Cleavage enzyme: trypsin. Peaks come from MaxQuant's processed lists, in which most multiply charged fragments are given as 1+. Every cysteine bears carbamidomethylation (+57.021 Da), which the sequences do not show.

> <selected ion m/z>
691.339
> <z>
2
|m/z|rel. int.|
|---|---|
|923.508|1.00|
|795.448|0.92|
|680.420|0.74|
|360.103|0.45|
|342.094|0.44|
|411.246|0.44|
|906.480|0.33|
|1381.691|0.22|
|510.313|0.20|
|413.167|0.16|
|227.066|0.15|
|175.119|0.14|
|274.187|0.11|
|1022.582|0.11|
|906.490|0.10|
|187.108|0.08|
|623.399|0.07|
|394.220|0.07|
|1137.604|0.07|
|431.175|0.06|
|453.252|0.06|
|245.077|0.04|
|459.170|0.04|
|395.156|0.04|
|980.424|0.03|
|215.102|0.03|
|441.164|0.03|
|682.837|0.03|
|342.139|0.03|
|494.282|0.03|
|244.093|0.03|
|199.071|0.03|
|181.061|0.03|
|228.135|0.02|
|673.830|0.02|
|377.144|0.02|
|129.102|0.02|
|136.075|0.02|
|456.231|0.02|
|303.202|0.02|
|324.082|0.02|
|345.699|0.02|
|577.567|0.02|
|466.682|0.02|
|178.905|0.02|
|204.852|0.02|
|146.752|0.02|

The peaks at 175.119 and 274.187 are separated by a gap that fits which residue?
That is a gap of 99.068, so it matches valine (V) (residue mass 99.068).

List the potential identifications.
EDDVQDGLVHVR
Conf.: confident

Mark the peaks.
y(1) = 175.119, int(DV-CO) = 187.108, int(DV) = 215.102, b(2)-H2O = 227.066, int(VQ) = 228.135, int(QD) = 244.093, b(2) = 245.077, y(2) = 274.187, b(3)-H2O = 342.094, b(3) = 360.103, y(3)-NH3 = 394.220, y(3) = 411.246, a(4) = 431.175, b(4)-H2O = 441.164, y(8)-H2O 2+ = 453.252, b(4) = 459.170, y(4) = 510.313, y(5) = 623.399, y(6) = 680.420, y(7) = 795.448, y(8)-NH3 = 906.480, y(8) = 923.508, y(9) = 1022.582, y(10) = 1137.604

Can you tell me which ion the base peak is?
For m/z 923.508, the assignment is y(8): the last 8 residues (QDGLVHVR), charge 1+.

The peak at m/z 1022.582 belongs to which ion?
For m/z 1022.582, the assignment is y(9): the last 9 residues (VQDGLVHVR), charge 1+.

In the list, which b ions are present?
b2, b3 and b4.

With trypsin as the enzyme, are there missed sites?
No.